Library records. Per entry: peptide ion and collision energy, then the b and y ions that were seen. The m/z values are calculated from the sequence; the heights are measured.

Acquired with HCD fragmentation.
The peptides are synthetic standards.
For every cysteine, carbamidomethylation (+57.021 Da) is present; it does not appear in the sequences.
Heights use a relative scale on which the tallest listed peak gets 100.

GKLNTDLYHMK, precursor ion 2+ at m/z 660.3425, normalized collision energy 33
147.113 -> I=68.0 y_1
186.124 -> I=100.0 b_2
278.153 -> I=36.0 y_2
299.208 -> I=34.0 b_3
413.251 -> I=10.0 b_4
415.212 -> I=55.0 y_3
521.769 -> I=21.0 b_9 2+
578.276 -> I=24.0 y_4
629.325 -> I=13.0 b_6
691.360 -> I=25.0 y_5
742.409 -> I=7.0 b_7
806.387 -> I=34.0 y_6
905.473 -> I=25.0 b_8
907.434 -> I=37.0 y_7
1021.477 -> I=90.0 y_8
1042.532 -> I=15.0 b_9
1134.561 -> I=73.0 y_9

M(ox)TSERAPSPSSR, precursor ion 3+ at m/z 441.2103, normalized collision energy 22
223.622 -> I=18.0 y_4 2+
249.090 -> I=16.0 b_2
315.664 -> I=10.0 y_6 2+
346.655 -> I=8.0 b_6 2+
349.183 -> I=4.0 y_3
438.698 -> I=10.0 b_8 2+
446.236 -> I=34.0 y_4
493.754 -> I=16.0 y_9 2+
533.268 -> I=6.0 y_5
537.270 -> I=100.0 y_10 2+
587.794 -> I=30.0 y_11 2+
630.321 -> I=8.0 y_6
692.303 -> I=4.0 b_6

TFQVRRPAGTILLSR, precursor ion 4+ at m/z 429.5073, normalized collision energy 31
175.119 -> I=22.0 y_1
188.121 -> I=3.0 y_3 2+
244.663 -> I=3.0 y_4 2+
249.123 -> I=2.0 b_2
262.151 -> I=41.0 y_2
375.235 -> I=100.0 y_3
377.182 -> I=1.0 b_3
488.319 -> I=51.0 y_4
489.635 -> I=19.0 y_13 3+
507.286 -> I=12.0 b_9 2+
538.658 -> I=56.0 y_14 3+
557.809 -> I=83.0 b_10 2+
614.352 -> I=59.0 b_11 2+
670.893 -> I=14.0 b_12 2+

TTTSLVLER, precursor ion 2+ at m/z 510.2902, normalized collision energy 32
203.103 -> I=43.0 b_2
304.162 -> I=10.0 y_2
315.203 -> I=1.0 y_5 2+
391.182 -> I=2.0 b_4
409.243 -> I=1.0 y_7 2+
417.246 -> I=38.0 y_3
516.314 -> I=62.0 y_4
629.398 -> I=35.0 y_5
716.419 -> I=59.0 b_7
817.478 -> I=100.0 y_7
918.525 -> I=6.0 y_8

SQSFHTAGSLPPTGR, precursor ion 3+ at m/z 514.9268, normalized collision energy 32
175.119 -> I=8.0 y_1
215.624 -> I=6.0 y_4 2+
216.098 -> I=12.0 b_2
264.150 -> I=67.0 y_5 2+
333.188 -> I=4.0 y_3
430.241 -> I=61.0 y_4
452.201 -> I=1.0 b_9 2+
527.294 -> I=100.0 y_5
547.291 -> I=1.0 y_11 2+
587.257 -> I=7.0 b_5
640.378 -> I=3.0 y_6
656.320 -> I=5.0 b_13 2+
664.341 -> I=2.0 y_13 2+
688.305 -> I=9.0 b_6
759.342 -> I=5.0 b_7
784.431 -> I=8.0 y_8
816.363 -> I=5.0 b_8
855.468 -> I=5.0 y_9
903.396 -> I=17.0 b_9
956.516 -> I=6.0 y_10
1016.480 -> I=4.0 b_10